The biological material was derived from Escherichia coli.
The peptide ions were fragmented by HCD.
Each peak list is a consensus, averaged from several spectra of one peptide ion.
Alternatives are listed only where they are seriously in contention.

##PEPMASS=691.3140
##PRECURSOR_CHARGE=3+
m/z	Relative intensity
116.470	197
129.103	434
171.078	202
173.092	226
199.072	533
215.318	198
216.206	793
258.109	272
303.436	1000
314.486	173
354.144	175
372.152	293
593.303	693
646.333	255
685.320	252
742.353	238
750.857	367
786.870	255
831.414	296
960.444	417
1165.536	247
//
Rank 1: QEN[Deamidated]QADEAPKENANSAQAR
Confidence: highly likely
Competing matches: none in contention
Formula: C81H130N28O36 | Theoretical neutral mass: 2070.9203 Da | Bonds covered: 6 of 18 | Order not shown by the fragments: Q1-E2, N3-A5, D6-A8, P9-K10, N12-A13, N14-R19
Marked peaks:
  593.30 y_11++
  960.44 y_9
  750.86 y_14++
  831.41 y_8
  258.11 b_2
  646.33 y_6
  685.32 precursor-H2O+++
  742.35 y_14-NH3++